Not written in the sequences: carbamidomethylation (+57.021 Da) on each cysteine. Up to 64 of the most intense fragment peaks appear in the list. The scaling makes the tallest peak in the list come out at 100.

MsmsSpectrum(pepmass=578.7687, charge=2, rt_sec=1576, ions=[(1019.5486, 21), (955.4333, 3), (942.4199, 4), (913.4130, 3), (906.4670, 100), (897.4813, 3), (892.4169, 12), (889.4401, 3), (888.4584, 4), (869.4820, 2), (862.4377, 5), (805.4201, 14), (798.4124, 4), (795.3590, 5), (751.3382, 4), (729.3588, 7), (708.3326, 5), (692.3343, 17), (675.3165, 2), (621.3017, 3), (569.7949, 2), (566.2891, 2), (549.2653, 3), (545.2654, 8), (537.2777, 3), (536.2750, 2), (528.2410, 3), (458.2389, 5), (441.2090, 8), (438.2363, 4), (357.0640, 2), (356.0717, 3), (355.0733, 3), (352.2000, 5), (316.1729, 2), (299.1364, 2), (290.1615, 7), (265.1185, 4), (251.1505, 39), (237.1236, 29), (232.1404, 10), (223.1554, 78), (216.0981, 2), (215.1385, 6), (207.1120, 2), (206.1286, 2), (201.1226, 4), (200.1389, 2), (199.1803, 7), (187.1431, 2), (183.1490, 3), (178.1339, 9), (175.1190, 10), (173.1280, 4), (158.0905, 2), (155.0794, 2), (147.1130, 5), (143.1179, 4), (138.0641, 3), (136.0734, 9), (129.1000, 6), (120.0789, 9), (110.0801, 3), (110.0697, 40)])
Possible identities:
  TYYYQGSFK (confident)
Molecular formula: C56H73N11O16 | Calculated monoisotopic mass: 1155.5237 Da | Bonds covered: 6 of 8 | Source protein: Transmembrane protease serine (TMPRSS11BNL, A0A3Q1MRJ0) | Taxon: Bos taurus | Neutral mass: 1155.523 Da | Residues the ladder does not order: G6-F8
Fragment matches: y1 = 147.1130, y4 = 438.2363, y5 = 566.2891, y6 = 729.3588, y7 = 892.4169, y8^2 = 528.2410, b2 = 265.1185, y5-17 = 549.2653, a2 = 237.1236, immonium F = 120.0789, immonium Y = 136.0734

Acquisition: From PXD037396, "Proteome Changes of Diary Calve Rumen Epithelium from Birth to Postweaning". Species sampled: Bos taurus. Sample conditions: strain: Holstein; material: rumen epithelium. Cleaved with trypsin. Instrument: Q Exactive HF, HCD.